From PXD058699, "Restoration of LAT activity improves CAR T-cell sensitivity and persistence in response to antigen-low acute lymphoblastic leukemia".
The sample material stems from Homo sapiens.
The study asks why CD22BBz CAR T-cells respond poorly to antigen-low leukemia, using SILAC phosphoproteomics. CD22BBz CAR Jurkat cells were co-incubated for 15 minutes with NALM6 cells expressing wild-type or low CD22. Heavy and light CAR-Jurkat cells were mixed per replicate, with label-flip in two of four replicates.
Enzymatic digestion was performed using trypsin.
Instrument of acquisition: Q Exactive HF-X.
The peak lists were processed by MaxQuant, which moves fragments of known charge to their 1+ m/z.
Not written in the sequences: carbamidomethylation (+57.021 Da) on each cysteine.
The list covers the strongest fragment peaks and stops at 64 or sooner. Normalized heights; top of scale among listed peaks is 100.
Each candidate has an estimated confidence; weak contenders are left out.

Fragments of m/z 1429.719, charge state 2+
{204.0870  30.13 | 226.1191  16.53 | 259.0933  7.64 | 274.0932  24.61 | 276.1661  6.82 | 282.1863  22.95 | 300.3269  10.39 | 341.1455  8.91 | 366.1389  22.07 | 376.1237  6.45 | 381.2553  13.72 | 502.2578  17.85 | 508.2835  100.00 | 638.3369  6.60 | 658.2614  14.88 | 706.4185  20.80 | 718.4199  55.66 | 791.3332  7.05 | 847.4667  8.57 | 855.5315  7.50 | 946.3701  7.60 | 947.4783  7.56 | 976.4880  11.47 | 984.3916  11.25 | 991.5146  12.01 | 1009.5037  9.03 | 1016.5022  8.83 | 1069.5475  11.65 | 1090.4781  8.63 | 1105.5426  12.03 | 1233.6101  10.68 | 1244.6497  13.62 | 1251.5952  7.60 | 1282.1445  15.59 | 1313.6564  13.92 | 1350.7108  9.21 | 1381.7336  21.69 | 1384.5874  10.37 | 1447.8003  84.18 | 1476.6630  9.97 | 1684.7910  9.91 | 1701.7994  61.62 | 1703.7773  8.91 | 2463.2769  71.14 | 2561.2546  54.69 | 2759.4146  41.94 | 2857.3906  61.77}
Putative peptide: LPSPPGPQELLDS[+79.9663]PPALYAEPLDSLR[+6.0201] (90%)
Modifications: phosphorylation on S13 and a heavy SILAC label on R26
Formula: C120[13C]6H199N30O43P
Matched intensity: 28%
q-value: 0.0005
From protein: Docking protein 1 (DOK1, Q99704)
Protein's organism: Homo sapiens
Measured neutral mass: 2857.423 Da
Residues whose order the peaks leave open: L1-S3, P4-D12, P14-L17, Y18-E20, P21-D23, S24-R26
Matched peaks:
* 381.2553 = y3+ +SLR[+6.0201]
* 706.4185 = y6+ +PLD
* 1069.5475 = y9+ +YAE
* 1447.8003 = y13+
* 2561.2546 = y23+
* 1244.6497 = b12+
* 2463.2769 = y23-H3PO4+
* 1313.6564 = b13-H3PO4+